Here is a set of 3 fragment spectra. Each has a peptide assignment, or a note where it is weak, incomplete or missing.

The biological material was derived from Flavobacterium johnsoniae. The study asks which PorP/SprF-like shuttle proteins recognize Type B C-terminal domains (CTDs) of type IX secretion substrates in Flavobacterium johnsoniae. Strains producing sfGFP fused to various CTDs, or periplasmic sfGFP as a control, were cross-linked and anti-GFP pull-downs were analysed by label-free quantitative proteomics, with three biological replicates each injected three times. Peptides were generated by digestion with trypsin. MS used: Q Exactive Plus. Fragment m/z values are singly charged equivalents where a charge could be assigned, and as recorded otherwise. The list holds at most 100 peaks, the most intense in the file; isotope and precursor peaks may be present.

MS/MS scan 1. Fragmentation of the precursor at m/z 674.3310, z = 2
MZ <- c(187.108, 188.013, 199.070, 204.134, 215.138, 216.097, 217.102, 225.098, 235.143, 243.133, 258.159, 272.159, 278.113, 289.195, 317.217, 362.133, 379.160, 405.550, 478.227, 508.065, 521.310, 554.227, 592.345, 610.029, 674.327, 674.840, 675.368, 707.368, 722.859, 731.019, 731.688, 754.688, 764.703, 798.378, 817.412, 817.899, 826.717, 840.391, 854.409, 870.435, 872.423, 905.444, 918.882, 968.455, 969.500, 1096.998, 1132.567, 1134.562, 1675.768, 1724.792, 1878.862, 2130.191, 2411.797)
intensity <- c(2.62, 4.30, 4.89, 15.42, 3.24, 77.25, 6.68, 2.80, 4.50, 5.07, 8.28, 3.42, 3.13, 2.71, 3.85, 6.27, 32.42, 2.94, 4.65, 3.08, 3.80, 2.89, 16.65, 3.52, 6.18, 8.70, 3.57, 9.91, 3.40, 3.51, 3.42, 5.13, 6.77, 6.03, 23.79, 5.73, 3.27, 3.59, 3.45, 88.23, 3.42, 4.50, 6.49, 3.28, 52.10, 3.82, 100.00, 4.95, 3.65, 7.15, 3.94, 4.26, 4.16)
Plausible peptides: none found

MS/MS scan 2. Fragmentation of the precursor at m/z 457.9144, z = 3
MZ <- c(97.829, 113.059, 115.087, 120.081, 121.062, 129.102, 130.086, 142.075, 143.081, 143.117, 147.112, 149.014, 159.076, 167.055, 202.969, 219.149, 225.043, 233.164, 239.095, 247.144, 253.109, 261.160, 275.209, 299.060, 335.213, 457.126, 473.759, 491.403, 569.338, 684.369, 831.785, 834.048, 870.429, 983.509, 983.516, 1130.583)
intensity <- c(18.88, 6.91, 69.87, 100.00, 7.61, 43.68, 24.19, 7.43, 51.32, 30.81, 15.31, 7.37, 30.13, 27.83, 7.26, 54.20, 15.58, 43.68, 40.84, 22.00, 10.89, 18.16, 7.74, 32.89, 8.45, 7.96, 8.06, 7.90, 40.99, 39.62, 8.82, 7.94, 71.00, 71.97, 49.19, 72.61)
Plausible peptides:
1) AAVFLE[+57.0215]DFFKK (prob. 75%)
Peak assignments:
147.112,y1+
275.209,y2+
569.338,y4+
684.369,y5+
870.429,y6+
983.516,y7+
1130.583,y8+
143.081,b2+
129.102,y1-H2O+
130.086,y1-NH3+
115.087,a2+
219.149,VF-CO internal
233.164,FL-CO internal
247.144,VF internal
261.160,FL internal
120.081,imm F

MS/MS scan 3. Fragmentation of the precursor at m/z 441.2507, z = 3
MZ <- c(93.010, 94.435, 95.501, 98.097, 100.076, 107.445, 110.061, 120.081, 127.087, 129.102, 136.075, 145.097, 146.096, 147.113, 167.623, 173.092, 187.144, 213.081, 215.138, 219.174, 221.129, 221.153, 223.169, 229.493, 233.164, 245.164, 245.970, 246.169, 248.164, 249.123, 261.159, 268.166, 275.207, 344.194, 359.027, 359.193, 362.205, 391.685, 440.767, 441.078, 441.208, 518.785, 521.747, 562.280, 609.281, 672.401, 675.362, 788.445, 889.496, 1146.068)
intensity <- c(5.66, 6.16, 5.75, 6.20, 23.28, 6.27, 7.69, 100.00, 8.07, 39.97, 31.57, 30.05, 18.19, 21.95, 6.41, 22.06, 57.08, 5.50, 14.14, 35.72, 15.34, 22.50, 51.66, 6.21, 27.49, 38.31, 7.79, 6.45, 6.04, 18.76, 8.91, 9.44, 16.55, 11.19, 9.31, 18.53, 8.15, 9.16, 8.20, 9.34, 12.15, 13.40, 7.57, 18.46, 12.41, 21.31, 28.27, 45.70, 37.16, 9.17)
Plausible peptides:
1) ATLFTLIDD[+57.0215]KK (prob. 35%)
2) ATLFTLID[+57.0215]DKK (prob. 35%)
Peak assignments, assuming the first:
147.113,y1+
275.207,y2+
562.280,y4+
675.362,y5+
788.445,y6+
889.496,y7+
518.785,y8++
173.092,b2+
129.102,y1-H2O+
268.166,b3-H2O+
145.097,a2+
344.194,TLF-H2O internal
362.205,TLF internal
120.081,imm F